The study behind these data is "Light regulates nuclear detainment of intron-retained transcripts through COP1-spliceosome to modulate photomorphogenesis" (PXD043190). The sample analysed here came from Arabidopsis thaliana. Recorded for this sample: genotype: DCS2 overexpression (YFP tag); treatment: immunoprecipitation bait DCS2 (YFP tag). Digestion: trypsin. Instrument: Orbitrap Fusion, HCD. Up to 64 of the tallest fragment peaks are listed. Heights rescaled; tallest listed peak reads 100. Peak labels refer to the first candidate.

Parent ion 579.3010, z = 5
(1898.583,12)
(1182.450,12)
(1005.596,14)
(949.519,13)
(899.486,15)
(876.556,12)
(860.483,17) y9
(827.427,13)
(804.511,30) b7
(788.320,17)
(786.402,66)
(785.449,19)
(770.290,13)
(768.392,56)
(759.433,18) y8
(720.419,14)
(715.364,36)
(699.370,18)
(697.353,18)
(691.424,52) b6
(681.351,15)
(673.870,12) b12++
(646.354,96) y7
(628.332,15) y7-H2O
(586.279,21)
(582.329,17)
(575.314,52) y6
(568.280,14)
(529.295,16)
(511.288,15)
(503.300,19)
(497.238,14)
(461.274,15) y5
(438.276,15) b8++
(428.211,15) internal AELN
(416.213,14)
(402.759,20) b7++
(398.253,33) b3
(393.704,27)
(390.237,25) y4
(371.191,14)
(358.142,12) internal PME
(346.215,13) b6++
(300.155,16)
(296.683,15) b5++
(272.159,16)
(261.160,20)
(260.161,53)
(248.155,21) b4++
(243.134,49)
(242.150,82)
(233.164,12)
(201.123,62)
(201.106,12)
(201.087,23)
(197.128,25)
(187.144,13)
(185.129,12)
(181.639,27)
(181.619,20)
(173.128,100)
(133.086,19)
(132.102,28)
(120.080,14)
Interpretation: QRIPPVLAELNDPMEEAETIANASGVK (confident, 99%)
Modifications: none
Chemical formula: C124H206N34O43S
Precursor error: -0.4 ppm
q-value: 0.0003
Measured neutral mass: 2891.469 Da
Residues whose order the peaks leave open: Q1-I3, E9-D12, P13-E18, S24-K27